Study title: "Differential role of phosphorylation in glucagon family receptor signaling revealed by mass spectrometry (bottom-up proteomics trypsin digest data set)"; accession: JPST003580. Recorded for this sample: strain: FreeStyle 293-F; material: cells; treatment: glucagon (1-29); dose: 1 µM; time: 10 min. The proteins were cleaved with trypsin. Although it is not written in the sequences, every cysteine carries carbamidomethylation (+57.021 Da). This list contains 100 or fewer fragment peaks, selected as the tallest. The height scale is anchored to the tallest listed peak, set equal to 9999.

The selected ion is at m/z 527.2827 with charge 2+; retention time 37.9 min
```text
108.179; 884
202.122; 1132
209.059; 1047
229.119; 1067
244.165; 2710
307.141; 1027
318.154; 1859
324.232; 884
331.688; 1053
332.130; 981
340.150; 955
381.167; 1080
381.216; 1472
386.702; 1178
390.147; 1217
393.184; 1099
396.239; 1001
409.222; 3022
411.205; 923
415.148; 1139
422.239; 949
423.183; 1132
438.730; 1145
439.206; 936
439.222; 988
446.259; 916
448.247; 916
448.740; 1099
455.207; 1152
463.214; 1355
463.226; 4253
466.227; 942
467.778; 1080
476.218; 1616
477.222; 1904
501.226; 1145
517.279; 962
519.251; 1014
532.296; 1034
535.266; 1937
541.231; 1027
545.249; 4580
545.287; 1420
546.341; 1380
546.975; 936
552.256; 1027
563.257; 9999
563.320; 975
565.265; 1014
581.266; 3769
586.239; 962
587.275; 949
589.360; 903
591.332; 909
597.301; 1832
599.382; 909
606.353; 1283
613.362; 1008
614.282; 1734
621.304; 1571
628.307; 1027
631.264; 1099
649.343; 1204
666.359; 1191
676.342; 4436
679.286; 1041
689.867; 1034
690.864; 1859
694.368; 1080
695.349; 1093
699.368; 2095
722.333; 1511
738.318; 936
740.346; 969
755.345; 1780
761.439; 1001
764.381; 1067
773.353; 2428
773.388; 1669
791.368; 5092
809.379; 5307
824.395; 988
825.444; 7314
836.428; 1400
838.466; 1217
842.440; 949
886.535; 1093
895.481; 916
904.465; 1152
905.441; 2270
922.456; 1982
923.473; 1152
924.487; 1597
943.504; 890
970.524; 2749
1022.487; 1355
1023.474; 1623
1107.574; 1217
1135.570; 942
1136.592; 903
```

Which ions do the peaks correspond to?
y6 (591.332) | y8 +PH (825.444) | b2 +ID (229.119) | b4 +PH (463.226) | b6 +TG (621.304) | b7 +T (722.333) | b8 +S (809.379) | b9 +I (922.456) | b8-H2O (791.368) | b9-H2O (904.465)

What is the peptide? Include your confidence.
IDPHTGTSIL, probability 98%